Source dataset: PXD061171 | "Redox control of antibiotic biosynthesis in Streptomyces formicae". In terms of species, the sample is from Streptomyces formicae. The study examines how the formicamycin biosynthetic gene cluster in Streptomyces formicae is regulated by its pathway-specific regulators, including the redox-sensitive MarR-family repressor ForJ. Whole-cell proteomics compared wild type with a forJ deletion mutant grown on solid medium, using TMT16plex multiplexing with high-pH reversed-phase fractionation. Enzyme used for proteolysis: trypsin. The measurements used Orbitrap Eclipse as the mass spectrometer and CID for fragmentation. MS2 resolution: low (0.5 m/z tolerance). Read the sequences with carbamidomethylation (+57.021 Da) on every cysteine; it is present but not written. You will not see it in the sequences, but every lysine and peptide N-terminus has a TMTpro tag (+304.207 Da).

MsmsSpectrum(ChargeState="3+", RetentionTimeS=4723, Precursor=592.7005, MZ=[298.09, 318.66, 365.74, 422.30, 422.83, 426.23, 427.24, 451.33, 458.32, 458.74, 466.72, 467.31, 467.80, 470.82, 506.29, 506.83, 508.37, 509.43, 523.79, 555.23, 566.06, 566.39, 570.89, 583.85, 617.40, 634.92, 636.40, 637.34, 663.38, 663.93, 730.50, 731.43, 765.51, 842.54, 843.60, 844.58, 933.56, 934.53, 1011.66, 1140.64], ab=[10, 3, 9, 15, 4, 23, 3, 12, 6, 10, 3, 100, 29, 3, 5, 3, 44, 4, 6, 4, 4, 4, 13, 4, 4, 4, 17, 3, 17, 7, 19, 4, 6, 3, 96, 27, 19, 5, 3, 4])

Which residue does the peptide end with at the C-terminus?
K (lysine).

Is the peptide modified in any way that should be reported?
No, there is none to report.

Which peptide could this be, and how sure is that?
AIAGLLPAEQGK (very strong)

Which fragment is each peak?
y3(2+) 318.66, b5(2+) 365.74, b6(2+) 422.30, y1 451.33, y6-H2O(2+) 458.32, y6(2+) 467.31, b7(2+) 470.82, b8(2+) 506.29, y2 508.37, y2 isotope 509.43, y7(2+) 523.79, b9(2+) 570.89, b4 617.40, b10(2+) 634.92, y3 636.40, y3 isotope 637.34, b11(2+) 663.38, b5 730.50, b5 isotope 731.43, y4 765.51, b6 843.60, b6 isotope 844.58, y6 933.56, y6 isotope 934.53, b8 1011.66, b9 1140.64